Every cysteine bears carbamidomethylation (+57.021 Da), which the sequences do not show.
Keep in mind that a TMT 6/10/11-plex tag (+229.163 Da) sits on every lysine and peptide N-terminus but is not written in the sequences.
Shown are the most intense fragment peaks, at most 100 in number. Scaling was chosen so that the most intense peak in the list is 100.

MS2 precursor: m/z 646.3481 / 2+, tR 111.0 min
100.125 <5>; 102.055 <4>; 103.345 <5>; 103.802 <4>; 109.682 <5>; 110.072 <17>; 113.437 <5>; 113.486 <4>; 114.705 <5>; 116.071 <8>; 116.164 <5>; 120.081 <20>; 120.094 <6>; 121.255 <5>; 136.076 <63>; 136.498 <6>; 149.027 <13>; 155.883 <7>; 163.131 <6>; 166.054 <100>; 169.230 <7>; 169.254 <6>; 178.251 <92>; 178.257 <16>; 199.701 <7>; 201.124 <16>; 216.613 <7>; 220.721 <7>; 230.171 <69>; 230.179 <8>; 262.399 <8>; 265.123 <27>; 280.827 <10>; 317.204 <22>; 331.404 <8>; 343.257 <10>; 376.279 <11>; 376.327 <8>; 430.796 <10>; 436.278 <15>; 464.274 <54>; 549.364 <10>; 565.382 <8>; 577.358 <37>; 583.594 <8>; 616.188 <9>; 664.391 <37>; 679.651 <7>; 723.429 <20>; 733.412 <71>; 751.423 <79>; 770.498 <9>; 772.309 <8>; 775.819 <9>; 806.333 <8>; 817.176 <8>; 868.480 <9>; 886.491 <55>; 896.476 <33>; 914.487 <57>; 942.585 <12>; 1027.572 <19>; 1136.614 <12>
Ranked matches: {"SFISSYLVM(+15.99)": "99%"}
Formula: C57[13C]4H95N10[15N]O17S; Calculated mass: 1290.6733 Da; Precursor error: +6.5 ppm; Bonds covered: 8 of 8; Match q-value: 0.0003; From protein: Putative ATP-dependent helicase (Dhaf_4009, B8FT03); Precursor neutral mass: 1290.682 Da; Cleavage: one end was not made by the enzyme; Residues whose order the peaks leave open: none
Ions assigned:
y1: 166.05
y2: 265.12
b1: 317.20
b2: 464.27
b3: 577.36
b4: 664.39
b5: 751.42
b6: 914.49
b7: 1027.57
y1-CH4SO: 102.06
y2-CH4SO: 201.12
b5-H2O: 733.41
b6-H2O: 896.48
a2: 436.28
a3: 549.36
a5: 723.43
a6: 886.49
imm(F): 120.08
imm(Y): 136.08
tag ion: 230.17

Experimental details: This one is from Desulfitobacterium hafniense DCB-2. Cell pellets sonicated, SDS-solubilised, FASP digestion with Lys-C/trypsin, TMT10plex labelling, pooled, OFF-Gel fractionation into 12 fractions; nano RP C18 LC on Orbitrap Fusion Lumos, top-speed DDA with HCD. Recorded for this sample: strain: DCB-2; material: cells; extract: OFF-Gel peptide fraction; fraction: 07. Protein cleavage by trypsin. The fragmentation method was HCD, and the measurements were made on Orbitrap Fusion Lumos.